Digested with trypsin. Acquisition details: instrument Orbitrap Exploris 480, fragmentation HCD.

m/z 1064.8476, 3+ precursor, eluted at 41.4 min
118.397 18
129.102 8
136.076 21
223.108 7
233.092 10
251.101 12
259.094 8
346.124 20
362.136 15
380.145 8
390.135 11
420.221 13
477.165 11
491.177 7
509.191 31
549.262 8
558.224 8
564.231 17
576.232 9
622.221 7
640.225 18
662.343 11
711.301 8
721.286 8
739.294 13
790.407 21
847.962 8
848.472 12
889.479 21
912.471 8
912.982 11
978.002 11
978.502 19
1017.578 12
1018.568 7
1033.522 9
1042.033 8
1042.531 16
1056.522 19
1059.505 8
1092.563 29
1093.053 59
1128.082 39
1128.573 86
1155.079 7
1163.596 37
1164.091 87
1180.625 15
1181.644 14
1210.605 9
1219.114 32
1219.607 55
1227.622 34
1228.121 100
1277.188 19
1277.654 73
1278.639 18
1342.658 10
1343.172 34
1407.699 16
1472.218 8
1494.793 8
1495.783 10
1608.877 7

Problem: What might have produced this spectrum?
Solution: YSEEMVQAATQMESLNSLYKVQLESASR, 99%

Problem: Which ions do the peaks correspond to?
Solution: 136.076 = immonium Y; 223.108 = a2; 233.092 = b2-H2O; 251.101 = b2; 346.124 = int(SEE); 362.136 = b3-H2O; 380.145 = b3; 390.135 = int(EEM); 420.221 = y4; 477.165 = int(SEEM); 491.177 = b4-H2O; 509.191 = b4; 549.262 = y5; 622.221 = b5-H2O; 640.225 = b5; 662.343 = y6; 711.301 = a6; 721.286 = b6-H2O; 739.294 = b6; 790.407 = y7; 847.962 = y15^2+; 889.479 = y8; 912.471 = y16^2+; 978.002 = y17^2+; 978.502 = y17^2+ isotope; 1017.578 = y9; 1033.522 = y18-NH3^2+; 1042.033 = y18^2+; 1042.531 = y18^2+ isotope; 1092.563 = y19^2+; 1128.082 = y20^2+; 1155.079 = y21-NH3^2+; 1163.596 = y21^2+; 1164.091 = y21^2+ isotope; 1180.625 = y10; 1219.114 = y22-NH3^2+; 1219.607 = y22-NH3^2+ isotope; 1227.622 = y22^2+; 1342.658 = y24^2+; 1494.793 = y13

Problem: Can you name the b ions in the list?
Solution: b2, b3, b4, b5 and b6.

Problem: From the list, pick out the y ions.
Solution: y4, y5, y6, y7, y8, y9, y10, y13, y15, y16, y17, y18, y19, y20, y21, y22 and y24.